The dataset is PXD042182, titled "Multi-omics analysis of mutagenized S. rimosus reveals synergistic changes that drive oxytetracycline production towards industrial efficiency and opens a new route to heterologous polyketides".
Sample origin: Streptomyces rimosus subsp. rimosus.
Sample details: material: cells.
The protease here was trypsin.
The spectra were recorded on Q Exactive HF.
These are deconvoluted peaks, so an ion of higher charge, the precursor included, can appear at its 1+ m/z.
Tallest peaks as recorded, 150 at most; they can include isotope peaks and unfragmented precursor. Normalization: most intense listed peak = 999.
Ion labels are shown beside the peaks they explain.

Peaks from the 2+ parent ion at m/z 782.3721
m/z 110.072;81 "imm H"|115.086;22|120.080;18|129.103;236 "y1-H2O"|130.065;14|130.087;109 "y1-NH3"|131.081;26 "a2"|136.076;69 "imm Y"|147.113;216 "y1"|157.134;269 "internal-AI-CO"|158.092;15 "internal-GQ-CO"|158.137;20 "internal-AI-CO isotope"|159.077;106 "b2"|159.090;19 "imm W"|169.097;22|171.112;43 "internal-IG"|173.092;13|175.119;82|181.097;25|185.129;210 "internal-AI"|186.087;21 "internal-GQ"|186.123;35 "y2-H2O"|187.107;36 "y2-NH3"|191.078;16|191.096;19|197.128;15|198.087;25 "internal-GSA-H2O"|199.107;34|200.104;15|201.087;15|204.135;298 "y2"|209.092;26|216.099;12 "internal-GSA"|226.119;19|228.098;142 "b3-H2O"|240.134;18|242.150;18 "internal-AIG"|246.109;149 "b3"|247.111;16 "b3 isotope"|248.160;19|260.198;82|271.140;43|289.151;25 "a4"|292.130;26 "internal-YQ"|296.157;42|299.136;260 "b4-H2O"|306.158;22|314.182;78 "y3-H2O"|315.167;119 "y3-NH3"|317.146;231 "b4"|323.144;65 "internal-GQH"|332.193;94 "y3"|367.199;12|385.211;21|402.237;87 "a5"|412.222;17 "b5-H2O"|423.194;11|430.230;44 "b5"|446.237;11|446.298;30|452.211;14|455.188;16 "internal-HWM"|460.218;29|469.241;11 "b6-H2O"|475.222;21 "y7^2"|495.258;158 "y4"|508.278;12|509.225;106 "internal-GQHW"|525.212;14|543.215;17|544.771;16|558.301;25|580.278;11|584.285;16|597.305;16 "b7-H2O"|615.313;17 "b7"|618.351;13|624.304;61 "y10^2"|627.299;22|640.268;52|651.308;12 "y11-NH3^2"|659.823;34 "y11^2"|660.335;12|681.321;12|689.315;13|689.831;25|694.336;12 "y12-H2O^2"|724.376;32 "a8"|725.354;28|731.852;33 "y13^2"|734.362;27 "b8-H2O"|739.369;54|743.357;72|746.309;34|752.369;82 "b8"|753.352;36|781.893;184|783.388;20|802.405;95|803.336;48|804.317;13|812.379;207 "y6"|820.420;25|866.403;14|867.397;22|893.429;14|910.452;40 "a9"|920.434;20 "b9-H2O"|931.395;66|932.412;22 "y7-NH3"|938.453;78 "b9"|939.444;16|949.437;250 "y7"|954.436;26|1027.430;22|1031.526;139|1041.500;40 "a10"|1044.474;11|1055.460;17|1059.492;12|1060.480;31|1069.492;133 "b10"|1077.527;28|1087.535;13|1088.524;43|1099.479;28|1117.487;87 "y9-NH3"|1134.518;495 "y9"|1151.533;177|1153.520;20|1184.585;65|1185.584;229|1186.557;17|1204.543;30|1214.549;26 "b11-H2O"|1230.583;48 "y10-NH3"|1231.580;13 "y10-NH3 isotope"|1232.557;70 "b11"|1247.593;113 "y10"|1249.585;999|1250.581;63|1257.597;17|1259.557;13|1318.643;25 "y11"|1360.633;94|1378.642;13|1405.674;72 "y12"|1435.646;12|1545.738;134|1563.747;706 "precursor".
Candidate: TGSAIGQHWMYQGK - firm
Share of listed intensity explained: 61% | Cleavages seen: 12 of 13 | Protein: ATP synthase subunit alpha (atpA, A0ABY3Z0A8) | Protein positions: 253-266 | Observed mass: 1562.730 Da | Cleavage: one end was not made by the enzyme | Stretches of unproven order: G6-Q7